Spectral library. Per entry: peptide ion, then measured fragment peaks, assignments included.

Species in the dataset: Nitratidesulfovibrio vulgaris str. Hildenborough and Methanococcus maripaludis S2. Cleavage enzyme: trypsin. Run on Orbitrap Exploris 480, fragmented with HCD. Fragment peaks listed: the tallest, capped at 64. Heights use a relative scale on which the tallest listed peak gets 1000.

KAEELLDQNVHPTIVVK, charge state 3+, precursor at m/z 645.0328
110.072 Th / 449 (H immonium)
129.103 Th / 1000 (y1-H2O)
130.087 Th / 433 (y1-NH3)
147.113 Th / 825 (y1)
159.077 Th / 95
246.182 Th / 426 (y2)
254.150 Th / 265
285.135 Th / 110
345.251 Th / 166 (y3)
379.743 Th / 250
397.249 Th / 159 (y7++)
403.203 Th / 92
411.262 Th / 155 (int. PTIV)
487.780 Th / 137
506.595 Th / 143
515.355 Th / 209
555.614 Th / 193
556.291 Th / 118
559.325 Th / 105 (y10-NH3++)
571.311 Th / 154 (b5)
593.307 Th / 206
625.346 Th / 181 (y11++)
639.345 Th / 264 (precursor-NH3+++)
639.702 Th / 219
639.831 Th / 107
640.000 Th / 364
656.436 Th / 710 (y6)
670.335 Th / 93
681.894 Th / 151 (y12++)
684.402 Th / 135 (b6)
690.856 Th / 149
729.371 Th / 160 (b13-H2O++)
738.387 Th / 172 (b13++)
738.922 Th / 144
739.831 Th / 223
758.480 Th / 101
759.385 Th / 571
780.926 Th / 114
782.378 Th / 206
785.913 Th / 129 (b14-H2O++)
786.413 Th / 152 (b14-NH3++)
793.495 Th / 317 (y7)
794.920 Th / 317 (b14++)
796.377 Th / 163
799.424 Th / 166 (b7)
803.456 Th / 98
831.916 Th / 168
832.921 Th / 423
833.391 Th / 138
844.457 Th / 376 (b15++)
845.906 Th / 157
867.477 Th / 122 (y15++)
873.511 Th / 136
889.471 Th / 228
903.000 Th / 190 (y16++)
962.441 Th / 165
974.545 Th / 178
1041.516 Th / 141 (b9)
1103.594 Th / 131
1140.586 Th / 208 (b10)
1178.529 Th / 127
1249.679 Th / 126 (y11)
1277.648 Th / 120 (b11)
1380.696 Th / 99
Match probability: 99%

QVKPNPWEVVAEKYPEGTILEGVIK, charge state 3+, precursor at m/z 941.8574
129.103 Th / 859 (y1-H2O)
136.076 Th / 84 (Y immonium)
147.114 Th / 96 (y1)
182.130 Th / 66
183.114 Th / 63
200.140 Th / 217 (a2)
210.124 Th / 104 (b2-H2O)
228.135 Th / 132 (b2)
240.135 Th / 113
243.134 Th / 52 (int. LE)
260.198 Th / 106 (y2)
338.220 Th / 118 (b3-H2O)
416.289 Th / 110 (y4)
490.257 Th / 88 (b8++)
531.283 Th / 53
539.790 Th / 106 (b9++)
545.331 Th / 64 (y5)
578.337 Th / 165 (y11++)
658.422 Th / 72 (y6)
659.869 Th / 107 (y12++)
721.383 Th / 55
723.349 Th / 66 (int. PNPWEV)
723.916 Th / 64 (y13++)
744.406 Th / 86 (b13-H2O++)
812.438 Th / 80
816.930 Th / 53
817.430 Th / 115
822.419 Th / 56
825.942 Th / 159 (b14-H2O++)
826.439 Th / 292 (b14-NH3++)
834.945 Th / 144 (b14++)
866.148 Th / 77 (y23+++)
896.474 Th / 69
929.575 Th / 107 (y9)
930.541 Th / 78
933.474 Th / 53
935.849 Th / 354 (precursor-H2O+++)
936.179 Th / 704 (precursor-NH3+++)
962.483 Th / 63 (b8-NH3)
971.464 Th / 124
972.468 Th / 130
979.510 Th / 64 (b8)
1058.623 Th / 60 (y10)
1061.551 Th / 79 (b9-NH3)
1078.570 Th / 58 (b9)
1129.118 Th / 98 (y20++)
1150.604 Th / 82
1155.667 Th / 1000 (y11)
1159.624 Th / 58 (b10-H2O)
1160.616 Th / 98 (b10-NH3)
1161.603 Th / 56
1175.570 Th / 74
1176.564 Th / 95
1177.628 Th / 75
1231.655 Th / 78 (b11-NH3)
1234.660 Th / 379 (y22++)
1298.719 Th / 81 (y23++)
1299.694 Th / 90
1313.648 Th / 69
1318.730 Th / 295 (y12)
1339.628 Th / 55
1360.698 Th / 106 (b12-NH3)
1377.722 Th / 81 (b12)
1446.826 Th / 71 (y13)
Match probability: 99%

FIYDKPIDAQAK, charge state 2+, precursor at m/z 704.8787
120.081 Th / 199 (F immonium)
129.103 Th / 489 (y1-H2O)
130.087 Th / 55 (y1-NH3)
136.076 Th / 169 (Y immonium)
147.113 Th / 136 (y1)
155.082 Th / 46
175.087 Th / 90
175.119 Th / 79
218.150 Th / 117 (y2)
226.118 Th / 58
233.165 Th / 722 (a2)
244.131 Th / 105 (int. DK)
261.160 Th / 369 (b2)
267.116 Th / 54
290.152 Th / 36
295.113 Th / 41
318.146 Th / 88
335.173 Th / 85
370.245 Th / 44
371.229 Th / 64
379.202 Th / 37
388.257 Th / 102
389.180 Th / 92
407.195 Th / 106 (int. YDK)
417.247 Th / 176 (y4)
424.225 Th / 37 (b3)
435.757 Th / 90 (y8++)
446.204 Th / 340
514.267 Th / 124 (y5-H2O)
525.263 Th / 65
531.294 Th / 143
532.274 Th / 116 (y5)
539.250 Th / 90 (b4)
542.260 Th / 123
551.321 Th / 68
559.288 Th / 226
574.802 Th / 383 (y10++)
590.812 Th / 49
596.305 Th / 70 (b10++)
612.317 Th / 38
630.327 Th / 39
631.342 Th / 135 (y11++)
645.367 Th / 42
667.343 Th / 46 (b5)
686.393 Th / 38
687.382 Th / 117
688.368 Th / 56
695.867 Th / 75 (precursor-H2O++)
724.405 Th / 42 (y7-H2O)
732.386 Th / 69
742.411 Th / 1000 (y7)
778.411 Th / 155
870.507 Th / 247 (y8)
877.484 Th / 82 (b7)
931.450 Th / 54
942.544 Th / 176
953.456 Th / 49
985.536 Th / 249 (y9)
992.515 Th / 56 (b8)
1002.483 Th / 47
1052.536 Th / 44
1113.607 Th / 63
1131.586 Th / 39
1148.597 Th / 495 (y10)
Match probability: 99%